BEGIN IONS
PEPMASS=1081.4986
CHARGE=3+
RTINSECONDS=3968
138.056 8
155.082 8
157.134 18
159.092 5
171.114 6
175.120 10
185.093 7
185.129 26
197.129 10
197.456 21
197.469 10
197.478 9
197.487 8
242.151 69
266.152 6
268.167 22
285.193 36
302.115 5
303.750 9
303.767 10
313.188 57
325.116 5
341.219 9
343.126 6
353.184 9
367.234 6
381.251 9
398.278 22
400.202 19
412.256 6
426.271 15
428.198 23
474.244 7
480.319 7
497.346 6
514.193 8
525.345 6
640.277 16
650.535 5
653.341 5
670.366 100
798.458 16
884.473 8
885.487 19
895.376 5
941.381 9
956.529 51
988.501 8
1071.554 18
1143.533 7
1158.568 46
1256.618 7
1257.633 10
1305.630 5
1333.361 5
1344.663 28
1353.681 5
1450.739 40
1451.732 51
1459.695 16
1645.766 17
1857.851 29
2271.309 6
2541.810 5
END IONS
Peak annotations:
- 155.082: int. PG
- 157.134: a2
- 159.092: immonium W
- 171.114: int. LG
- 175.120: y1
- 185.129: b2
- 197.129: int. PV
- 242.151: b3
- 268.167: int. PGL
- 285.193: a4
- 302.115: int. DW
- 313.188: b4
- 341.219: int. GALV
- 398.278: a5
- 412.256: int. SKPV
- 426.271: b5
- 428.198: int. PGLC(+57.02)
- 474.244: y4
- 497.346: a6
- 514.193: int. PDWD
- 525.345: b6
- 640.277: int. PGLC(+57.02)PD
- 653.341: y6-17
- 670.366: y6
- 798.458: y7
- 885.487: y8
- 956.529: y9
- 1071.554: y10
- 1257.633: y11
- 1344.663: y12
- 1459.695: y13
- 1645.766: y14
- 1857.851: y16
Best candidate: ALGALVDSC(+57.02)APGLC(+57.02)PDWDSWDASKPVNNAR
Reliability: very likely
Other possibilities: none close
Modifications: carbamidomethylation on C9 and carbamidomethylation on C14; Chemical formula: C139H212N40O46S2; Calculated monoisotopic mass: 3241.4921 Da; Explained intensity: 66%; Bond coverage: 17 of 29; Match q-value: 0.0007; From protein: Filamin A (FLNA, F7BH02); Residues: 197-226; Observed mass: 3241.474 Da; Order not fixed by the main ion series: A1-L2, D7-C14, P15-D16, P25-V26, N27-A29

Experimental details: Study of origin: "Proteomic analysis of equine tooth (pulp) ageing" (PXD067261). Origin (species): Equus caballus. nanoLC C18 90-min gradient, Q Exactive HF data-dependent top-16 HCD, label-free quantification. Conditions of this sample: material: dental pulp of cheek tooth; extract: guanidine hydrochloride extract. Protease for the digest: trypsin. Spectrometer: Q Exactive HF.